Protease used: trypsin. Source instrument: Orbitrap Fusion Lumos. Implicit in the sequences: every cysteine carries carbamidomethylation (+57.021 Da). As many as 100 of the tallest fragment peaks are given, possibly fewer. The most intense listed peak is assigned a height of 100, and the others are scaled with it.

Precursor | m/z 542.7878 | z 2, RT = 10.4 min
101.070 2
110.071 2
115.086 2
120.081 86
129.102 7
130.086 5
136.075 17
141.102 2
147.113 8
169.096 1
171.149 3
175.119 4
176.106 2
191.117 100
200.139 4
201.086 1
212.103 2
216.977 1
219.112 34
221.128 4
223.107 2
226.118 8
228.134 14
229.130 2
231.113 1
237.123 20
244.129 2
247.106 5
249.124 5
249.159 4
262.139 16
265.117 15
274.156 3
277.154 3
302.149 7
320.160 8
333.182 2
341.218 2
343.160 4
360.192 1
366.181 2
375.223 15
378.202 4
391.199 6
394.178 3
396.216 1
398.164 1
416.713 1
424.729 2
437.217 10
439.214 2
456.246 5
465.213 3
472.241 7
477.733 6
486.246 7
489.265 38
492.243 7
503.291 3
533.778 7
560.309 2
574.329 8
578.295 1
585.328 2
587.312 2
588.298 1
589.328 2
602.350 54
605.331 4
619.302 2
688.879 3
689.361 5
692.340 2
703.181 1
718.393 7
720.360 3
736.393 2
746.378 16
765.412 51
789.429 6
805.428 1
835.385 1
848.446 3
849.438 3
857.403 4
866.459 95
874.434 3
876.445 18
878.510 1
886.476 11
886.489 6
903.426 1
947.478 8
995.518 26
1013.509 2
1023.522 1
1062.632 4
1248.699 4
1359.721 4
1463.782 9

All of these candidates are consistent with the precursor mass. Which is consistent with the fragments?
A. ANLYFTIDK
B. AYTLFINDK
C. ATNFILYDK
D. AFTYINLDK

The answer is D.

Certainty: almost certain, 99%
Labelled peaks: 191.117 a2, 866.459 y7, 120.081 imm(F), 602.350 y5, 765.412 y6, 489.265 y4, 219.112 b2, 995.518 y8-H2O, 237.123 internal TY-CO, 136.075 imm(Y), 262.139 y2, 265.117 internal TY, 375.223 y3, 228.134 internal IN, 320.160 b3, 147.113 y1, 492.243 internal TYIN, 302.149 b3-H2O, 129.102 y1-H2O, 472.241 y4-NH3, 533.778 parent-H2O²⁺, 391.199 internal YIN, 249.124 internal FT, 247.106 internal TY-H2O, 130.086 y1-NH3, 456.246 internal INLD, 221.128 internal FT-CO, 249.159 internal YI-CO, 343.160 internal NLD, 200.139 internal IN-CO, 378.202 internal TYI, 849.438 y7-NH3, 465.213 b4-H2O, 848.446 y7-H2O, 277.154 internal YI, 585.328 y5-NH3, 341.218 internal INL, 244.129 y2-H2O, 692.340 b6-H2O, 424.729 y7-H2O²⁺, 360.192 internal TYI-H2O, 805.428 b7-H2O, 578.295 b5-H2O, 231.113 internal FT-H2O